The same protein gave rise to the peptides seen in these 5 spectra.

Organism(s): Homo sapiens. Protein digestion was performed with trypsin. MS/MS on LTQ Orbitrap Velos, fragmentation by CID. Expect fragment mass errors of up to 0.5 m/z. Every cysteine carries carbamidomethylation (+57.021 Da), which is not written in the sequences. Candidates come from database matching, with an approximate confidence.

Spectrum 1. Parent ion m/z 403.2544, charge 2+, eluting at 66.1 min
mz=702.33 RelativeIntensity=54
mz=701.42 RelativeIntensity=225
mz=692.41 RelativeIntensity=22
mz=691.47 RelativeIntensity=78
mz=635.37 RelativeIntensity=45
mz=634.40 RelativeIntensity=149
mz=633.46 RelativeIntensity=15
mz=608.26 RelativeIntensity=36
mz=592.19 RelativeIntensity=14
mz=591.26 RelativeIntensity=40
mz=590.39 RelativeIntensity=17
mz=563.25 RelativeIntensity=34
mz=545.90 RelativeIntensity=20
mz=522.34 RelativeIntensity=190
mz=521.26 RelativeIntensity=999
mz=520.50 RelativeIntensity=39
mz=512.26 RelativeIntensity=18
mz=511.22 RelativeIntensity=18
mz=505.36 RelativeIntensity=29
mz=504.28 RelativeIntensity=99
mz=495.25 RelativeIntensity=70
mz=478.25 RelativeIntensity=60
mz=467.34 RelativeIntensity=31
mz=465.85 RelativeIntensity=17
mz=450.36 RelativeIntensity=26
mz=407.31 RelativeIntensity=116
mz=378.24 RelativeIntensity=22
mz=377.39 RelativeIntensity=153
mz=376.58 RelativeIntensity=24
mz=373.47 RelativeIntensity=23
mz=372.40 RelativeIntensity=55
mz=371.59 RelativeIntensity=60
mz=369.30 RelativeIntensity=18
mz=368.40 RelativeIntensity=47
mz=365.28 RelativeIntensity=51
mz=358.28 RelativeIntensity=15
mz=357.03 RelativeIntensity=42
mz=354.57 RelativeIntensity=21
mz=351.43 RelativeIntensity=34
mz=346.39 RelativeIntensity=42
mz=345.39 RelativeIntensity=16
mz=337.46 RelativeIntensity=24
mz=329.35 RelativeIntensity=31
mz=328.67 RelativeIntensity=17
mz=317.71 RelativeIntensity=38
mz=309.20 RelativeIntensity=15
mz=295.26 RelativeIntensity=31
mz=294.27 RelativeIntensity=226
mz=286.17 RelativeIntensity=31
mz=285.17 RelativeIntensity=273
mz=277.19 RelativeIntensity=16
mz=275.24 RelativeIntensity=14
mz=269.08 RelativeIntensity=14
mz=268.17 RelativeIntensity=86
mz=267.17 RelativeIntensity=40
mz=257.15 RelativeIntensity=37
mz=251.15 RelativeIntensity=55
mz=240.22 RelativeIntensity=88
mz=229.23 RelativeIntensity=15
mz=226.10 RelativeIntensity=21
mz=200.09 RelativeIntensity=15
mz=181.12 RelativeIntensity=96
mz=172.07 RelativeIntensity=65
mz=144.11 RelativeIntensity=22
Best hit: NGLNLLR[Label:13C(6)] 99%
Annotation:
mz,ion
144.11,a2+
172.07,b2+
181.12,y1+
257.15,a3+
267.17,b3-H2O+
268.17,b3-NH3+
285.17,b3+
294.27,y2+
407.31,y3+
495.25,b5-NH3+
504.28,y4-NH3+
505.36,y4-NH3+ M+1
521.26,y4+
522.34,y4+ M+1
608.26,b6-NH3+
634.40,y5+
635.37,y5+ M+1
691.47,y6+
692.41,y6+ M+1

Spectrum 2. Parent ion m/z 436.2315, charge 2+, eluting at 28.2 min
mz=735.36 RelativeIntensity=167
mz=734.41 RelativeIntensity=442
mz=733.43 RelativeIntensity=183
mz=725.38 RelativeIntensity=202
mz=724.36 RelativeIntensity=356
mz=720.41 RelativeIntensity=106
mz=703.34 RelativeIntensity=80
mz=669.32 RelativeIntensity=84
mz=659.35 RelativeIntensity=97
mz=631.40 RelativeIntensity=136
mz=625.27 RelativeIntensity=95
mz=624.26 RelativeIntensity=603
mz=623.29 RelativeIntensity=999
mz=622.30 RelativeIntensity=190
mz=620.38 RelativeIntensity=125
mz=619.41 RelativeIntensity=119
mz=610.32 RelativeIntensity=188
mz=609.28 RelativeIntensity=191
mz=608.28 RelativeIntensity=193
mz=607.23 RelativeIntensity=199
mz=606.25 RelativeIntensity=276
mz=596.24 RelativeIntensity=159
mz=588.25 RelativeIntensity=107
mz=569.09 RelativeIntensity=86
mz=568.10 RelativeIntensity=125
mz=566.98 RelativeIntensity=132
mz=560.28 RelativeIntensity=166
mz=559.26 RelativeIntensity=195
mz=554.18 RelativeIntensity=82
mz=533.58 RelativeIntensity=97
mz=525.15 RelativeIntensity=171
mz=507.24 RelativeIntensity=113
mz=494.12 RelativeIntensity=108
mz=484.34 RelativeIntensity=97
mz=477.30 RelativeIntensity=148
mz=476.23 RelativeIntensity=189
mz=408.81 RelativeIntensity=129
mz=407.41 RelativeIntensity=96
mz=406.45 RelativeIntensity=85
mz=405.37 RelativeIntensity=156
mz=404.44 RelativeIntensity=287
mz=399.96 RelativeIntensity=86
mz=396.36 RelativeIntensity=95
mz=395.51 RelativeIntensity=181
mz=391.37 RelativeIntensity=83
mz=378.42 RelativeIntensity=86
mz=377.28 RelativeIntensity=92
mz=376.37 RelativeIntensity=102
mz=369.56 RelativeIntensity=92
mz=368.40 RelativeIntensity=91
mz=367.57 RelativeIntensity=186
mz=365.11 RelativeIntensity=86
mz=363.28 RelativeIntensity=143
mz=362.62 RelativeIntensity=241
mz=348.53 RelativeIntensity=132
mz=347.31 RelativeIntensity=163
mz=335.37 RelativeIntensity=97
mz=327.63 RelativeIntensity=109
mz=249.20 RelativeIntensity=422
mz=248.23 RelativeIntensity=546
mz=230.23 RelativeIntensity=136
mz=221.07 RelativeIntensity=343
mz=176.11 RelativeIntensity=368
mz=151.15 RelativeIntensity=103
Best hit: FTM[Oxidation]EVPK[Label:2H(4)] 99%
Annotation:
mz,ion
151.15,y1+
221.07,a2+
248.23,y2+
347.31,y3+
476.23,y4+
525.15,b4+
606.25,b5-H2O+ or y5-NH3+
623.29,y5+
703.34,b6-H2O+
724.36,y6+
725.38,y6+ M+1

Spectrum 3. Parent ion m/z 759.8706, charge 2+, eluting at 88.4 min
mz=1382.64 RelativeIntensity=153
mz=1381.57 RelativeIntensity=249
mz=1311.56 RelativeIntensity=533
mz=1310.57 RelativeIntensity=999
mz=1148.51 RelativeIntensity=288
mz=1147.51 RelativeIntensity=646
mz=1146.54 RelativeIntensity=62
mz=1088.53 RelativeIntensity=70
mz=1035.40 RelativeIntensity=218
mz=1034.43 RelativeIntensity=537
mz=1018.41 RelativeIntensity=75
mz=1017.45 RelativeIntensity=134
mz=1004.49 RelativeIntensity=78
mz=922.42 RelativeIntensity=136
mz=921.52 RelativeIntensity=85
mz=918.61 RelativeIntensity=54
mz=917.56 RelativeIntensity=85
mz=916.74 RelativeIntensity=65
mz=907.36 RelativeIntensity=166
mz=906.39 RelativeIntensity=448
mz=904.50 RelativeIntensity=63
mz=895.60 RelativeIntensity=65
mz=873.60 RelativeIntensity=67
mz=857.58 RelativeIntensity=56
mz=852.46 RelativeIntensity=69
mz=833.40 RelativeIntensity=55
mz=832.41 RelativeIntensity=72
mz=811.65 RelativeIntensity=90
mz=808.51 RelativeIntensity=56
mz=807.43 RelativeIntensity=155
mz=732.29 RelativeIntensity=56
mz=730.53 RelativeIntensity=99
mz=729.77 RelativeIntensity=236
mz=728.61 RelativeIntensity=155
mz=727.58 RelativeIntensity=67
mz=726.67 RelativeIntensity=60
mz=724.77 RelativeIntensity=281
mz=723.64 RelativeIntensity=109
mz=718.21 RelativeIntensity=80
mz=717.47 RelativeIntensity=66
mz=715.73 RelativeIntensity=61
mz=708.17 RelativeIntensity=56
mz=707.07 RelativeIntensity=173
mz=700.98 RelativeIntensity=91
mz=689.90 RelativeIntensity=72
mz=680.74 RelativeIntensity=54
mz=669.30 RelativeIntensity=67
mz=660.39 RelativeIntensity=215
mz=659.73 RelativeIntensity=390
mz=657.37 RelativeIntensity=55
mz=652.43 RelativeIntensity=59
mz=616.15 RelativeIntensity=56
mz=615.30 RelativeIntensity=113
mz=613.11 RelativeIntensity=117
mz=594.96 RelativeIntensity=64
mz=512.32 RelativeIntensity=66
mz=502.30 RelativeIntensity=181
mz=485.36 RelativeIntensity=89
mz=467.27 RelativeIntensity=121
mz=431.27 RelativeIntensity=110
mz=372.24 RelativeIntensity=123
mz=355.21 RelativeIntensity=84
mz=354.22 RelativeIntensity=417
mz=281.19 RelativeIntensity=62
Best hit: HAYLQCMLASYR[Label:13C(6)] 99%
Annotation:
mz,ion
354.22,b3-H2O+
355.21,b3-H2O+ M+1
372.24,b3+
431.27,y3+
467.27,b4-H2O+
502.30,y4+
613.11,b5+
615.30,y5+
616.15,y5+ M+1
906.39,y7+
907.36,y7+ M+1
1017.45,b8+
1018.41,b8+ M+1
1034.43,y8+
1035.40,y8+ M+1
1088.53,b9+
1147.51,y9+
1148.51,y9+ M+1
1310.57,y10+
1311.56,y10+ M+1
1381.57,y11+
1382.64,y11+ M+1

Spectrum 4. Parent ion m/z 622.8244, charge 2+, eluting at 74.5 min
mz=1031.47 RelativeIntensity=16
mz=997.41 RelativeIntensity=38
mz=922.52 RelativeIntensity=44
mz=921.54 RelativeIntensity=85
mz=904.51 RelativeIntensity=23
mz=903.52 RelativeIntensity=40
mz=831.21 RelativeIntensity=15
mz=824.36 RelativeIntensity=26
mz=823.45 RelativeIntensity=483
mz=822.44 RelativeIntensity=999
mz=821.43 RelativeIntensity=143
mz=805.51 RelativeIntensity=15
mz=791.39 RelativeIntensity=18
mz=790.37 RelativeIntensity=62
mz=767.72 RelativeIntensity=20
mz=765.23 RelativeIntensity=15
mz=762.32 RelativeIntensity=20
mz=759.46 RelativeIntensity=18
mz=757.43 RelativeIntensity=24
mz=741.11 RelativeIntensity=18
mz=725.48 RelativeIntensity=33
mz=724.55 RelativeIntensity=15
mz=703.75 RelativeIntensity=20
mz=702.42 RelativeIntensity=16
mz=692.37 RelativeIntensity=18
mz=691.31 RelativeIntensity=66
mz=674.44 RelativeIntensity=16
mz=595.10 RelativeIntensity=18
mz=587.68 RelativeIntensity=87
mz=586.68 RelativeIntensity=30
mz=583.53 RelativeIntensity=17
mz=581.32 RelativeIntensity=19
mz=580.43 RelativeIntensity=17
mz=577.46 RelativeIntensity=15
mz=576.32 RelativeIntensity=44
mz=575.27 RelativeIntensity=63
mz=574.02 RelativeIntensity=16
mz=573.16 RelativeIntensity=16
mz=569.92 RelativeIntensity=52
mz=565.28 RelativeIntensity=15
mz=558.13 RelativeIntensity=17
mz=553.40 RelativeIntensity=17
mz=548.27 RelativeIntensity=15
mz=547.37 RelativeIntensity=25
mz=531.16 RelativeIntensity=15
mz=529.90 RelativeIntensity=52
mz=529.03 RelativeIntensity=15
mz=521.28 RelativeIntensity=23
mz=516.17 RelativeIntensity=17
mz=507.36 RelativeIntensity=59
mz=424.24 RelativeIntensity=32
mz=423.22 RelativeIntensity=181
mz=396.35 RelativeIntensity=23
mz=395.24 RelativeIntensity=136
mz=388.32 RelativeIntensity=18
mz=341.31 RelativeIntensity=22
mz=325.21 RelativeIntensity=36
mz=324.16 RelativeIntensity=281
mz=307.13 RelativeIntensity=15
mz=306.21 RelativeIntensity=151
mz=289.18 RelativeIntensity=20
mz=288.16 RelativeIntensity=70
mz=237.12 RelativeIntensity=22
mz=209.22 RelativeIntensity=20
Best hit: GEHVPGFCLPK[Label:2H(4)] 99%
Annotation:
mz,ion
306.21,b3-H2O+
324.16,b3+
395.24,a4+
423.22,b4+
424.24,b4+ M+1
521.28,y4+
529.90,y9++
725.48,y6+
822.44,y7+
823.45,y7+ M+1
903.52,y8-H2O+
921.54,y8+
922.52,y8+ M+1
997.41,b9+

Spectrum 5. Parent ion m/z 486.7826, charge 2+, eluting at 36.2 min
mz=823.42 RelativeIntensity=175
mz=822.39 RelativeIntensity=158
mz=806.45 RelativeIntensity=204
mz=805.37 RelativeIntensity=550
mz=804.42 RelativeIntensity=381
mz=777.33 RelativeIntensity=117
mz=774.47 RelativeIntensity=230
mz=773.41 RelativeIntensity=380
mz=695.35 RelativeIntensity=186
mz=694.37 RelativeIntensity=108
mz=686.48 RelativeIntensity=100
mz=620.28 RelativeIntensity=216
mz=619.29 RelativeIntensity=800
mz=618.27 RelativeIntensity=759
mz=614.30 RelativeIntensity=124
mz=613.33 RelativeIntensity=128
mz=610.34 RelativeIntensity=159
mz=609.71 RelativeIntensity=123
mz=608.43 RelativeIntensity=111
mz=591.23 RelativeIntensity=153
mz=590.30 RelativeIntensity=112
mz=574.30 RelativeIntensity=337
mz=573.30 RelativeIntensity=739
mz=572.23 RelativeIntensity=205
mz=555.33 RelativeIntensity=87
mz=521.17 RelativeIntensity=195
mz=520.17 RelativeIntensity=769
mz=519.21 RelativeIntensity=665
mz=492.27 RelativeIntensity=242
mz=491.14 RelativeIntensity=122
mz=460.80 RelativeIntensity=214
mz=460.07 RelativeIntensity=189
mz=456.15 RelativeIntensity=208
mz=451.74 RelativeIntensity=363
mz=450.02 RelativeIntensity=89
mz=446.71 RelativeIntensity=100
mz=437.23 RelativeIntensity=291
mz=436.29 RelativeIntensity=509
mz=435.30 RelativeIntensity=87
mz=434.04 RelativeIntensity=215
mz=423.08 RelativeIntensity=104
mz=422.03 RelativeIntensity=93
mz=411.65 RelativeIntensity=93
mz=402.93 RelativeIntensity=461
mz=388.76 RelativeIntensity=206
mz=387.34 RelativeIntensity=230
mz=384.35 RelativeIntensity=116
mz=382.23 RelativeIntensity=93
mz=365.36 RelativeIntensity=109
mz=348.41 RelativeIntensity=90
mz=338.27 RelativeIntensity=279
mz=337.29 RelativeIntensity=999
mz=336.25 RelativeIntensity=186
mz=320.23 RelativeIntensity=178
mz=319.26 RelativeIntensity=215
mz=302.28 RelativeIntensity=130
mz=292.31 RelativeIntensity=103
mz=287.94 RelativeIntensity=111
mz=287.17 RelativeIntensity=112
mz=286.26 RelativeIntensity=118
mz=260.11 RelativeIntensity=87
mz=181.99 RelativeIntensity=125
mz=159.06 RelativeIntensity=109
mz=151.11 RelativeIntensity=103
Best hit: QASLHVWK[Label:2H(4)] 99%
Annotation:
mz,ion
151.11,y1+
159.06,immonium W
181.99,b2-H2O+
337.29,y2+
382.23,b4-H2O+
387.34,y6++
436.29,y3+
519.21,b5-H2O+
573.30,y4+
574.30,y4+ M+1
618.27,b6-H2O+
686.48,y5+
773.41,y6+
774.47,y6+ M+1
804.42,b7-H2O+
822.39,b7+

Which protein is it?
Stalled ribosome sensor GCN1 (GCN1, Q92616).